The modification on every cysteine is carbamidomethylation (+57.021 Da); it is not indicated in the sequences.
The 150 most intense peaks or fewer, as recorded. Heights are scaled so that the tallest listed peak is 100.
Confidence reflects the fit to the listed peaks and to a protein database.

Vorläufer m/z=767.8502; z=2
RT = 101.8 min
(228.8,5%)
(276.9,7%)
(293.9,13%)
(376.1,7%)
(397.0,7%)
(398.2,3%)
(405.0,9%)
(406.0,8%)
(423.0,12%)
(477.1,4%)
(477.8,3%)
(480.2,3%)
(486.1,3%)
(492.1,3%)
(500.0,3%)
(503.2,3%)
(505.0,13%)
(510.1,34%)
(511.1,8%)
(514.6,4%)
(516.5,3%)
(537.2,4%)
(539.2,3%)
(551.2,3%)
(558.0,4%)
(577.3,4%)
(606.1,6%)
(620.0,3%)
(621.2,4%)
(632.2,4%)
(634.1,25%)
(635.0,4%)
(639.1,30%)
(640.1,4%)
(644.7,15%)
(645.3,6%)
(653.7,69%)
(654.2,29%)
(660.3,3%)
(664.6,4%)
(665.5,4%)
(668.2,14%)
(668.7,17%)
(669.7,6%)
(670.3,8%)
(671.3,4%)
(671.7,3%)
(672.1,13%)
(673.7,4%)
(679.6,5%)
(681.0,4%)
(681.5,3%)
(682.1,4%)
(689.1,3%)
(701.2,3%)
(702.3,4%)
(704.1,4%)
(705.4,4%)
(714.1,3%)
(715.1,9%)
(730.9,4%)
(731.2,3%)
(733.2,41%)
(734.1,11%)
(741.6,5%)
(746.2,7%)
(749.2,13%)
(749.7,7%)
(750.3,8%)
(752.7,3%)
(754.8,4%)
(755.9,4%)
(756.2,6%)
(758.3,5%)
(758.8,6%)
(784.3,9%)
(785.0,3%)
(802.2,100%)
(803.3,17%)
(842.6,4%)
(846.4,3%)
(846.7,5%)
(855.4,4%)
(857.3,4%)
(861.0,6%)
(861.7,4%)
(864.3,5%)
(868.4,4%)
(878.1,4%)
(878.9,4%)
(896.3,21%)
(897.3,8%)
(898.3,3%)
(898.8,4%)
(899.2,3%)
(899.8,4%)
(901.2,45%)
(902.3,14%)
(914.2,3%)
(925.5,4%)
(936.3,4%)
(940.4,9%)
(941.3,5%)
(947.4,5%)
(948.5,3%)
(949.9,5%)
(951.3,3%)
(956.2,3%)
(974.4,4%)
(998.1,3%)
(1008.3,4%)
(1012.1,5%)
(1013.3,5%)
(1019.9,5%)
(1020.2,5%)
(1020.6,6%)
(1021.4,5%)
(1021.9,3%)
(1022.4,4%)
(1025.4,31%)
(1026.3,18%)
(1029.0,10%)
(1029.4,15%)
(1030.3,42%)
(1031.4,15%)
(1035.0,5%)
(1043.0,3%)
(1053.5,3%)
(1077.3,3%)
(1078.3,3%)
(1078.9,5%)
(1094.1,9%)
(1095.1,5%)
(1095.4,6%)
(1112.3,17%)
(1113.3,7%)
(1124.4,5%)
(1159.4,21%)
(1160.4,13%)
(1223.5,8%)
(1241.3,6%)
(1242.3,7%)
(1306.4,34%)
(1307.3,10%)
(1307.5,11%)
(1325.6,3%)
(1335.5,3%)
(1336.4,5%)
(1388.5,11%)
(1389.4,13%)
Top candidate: DIFEEVYESEFK - confident, 99%
Monoisotopic mass: 1533.6875 Da
Mass error: -1.1 ppm
Share of listed intensity explained: 56%
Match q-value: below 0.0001
Residues the ladder does not order: D1-I2
What each peak is:
802.2: y6+
653.7: y10++
901.2: y7+
1030.3: y8+
733.2: b6+
510.1: y4+
1306.4: y10+
1025.4: b8+
639.1: y5+
634.1: b5+
1159.4: y9+
896.3: b7+
1026.3: b8+ 13C
1112.3: b9+
803.3: y6+ 13C
644.7: y10-H2O++
1031.4: y8+ 13C
902.3: y7+ 13C
293.9: y2+
1160.4: y9+ 13C
505.0: b4+
423.0: y3+
1388.5: b11+
734.1: b6+ 13C
1307.3: y10+ 13C
405.0: y3-H2O+
715.1: b6-H2O+
897.3: b7+ 13C
511.1: y4+ 13C
1113.3: b9+ 13C
376.1: b3+
1241.3: b10+
606.1: a5+
1013.3: y8-NH3+
640.1: y5+ 13C
477.1: a4+
635.0: b5+ 13C
621.2: y5-H2O+
492.1: y4-H2O+

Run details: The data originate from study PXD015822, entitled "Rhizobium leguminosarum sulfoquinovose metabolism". The sample derives from Rhizobium cf. leguminosarum. Protein digestion was performed with trypsin. The mass spectrometer used was LTQ Orbitrap Elite, with CID as the fragmentation method. Low-resolution MS/MS; allow 0.5 m/z on fragment masses.